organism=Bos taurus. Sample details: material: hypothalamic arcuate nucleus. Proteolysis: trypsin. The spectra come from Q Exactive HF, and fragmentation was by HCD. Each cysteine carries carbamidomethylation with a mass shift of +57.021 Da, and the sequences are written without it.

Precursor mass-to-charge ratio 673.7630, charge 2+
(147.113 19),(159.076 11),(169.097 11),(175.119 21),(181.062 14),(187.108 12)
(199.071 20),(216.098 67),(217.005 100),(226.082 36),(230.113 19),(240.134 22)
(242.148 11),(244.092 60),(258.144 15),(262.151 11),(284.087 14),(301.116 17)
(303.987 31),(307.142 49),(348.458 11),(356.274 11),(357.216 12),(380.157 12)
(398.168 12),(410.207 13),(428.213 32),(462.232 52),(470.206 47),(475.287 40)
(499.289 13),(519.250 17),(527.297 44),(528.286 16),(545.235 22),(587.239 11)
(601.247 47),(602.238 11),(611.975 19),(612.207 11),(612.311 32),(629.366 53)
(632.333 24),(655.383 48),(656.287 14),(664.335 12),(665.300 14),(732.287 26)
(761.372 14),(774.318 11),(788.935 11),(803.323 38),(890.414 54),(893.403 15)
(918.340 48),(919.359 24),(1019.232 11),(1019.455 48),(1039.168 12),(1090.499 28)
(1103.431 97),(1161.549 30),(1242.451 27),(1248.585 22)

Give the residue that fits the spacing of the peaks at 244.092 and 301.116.
Between the peaks lies a gap of 57.024, matching glycine (G), for which the residue mass is 57.021.

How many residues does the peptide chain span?
The peptide has 11 residues.

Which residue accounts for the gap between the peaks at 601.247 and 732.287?
The gap equals 131.040 and corresponds to methionine (M), which has a residue mass of 131.040.

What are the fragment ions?
147.11 y1 | 216.10 a2 | 226.08 b2-H2O | 244.09 b2 | 284.09 b3-NH3 | 301.12 b3 | 307.14 y2 | 470.21 y3 | 601.25 y4 | 732.29 y5 | 803.32 y6 | 1103.43 y9

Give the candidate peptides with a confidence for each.
  NEGQDAMMYCK 99%

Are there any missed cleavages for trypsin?
No missed cleavages.

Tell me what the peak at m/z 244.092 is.
The ion b2 accounts for m/z 244.092: the first 2 residues (NE), charge 1+.

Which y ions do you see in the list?
y1, y2, y3, y4, y5, y6 and y9.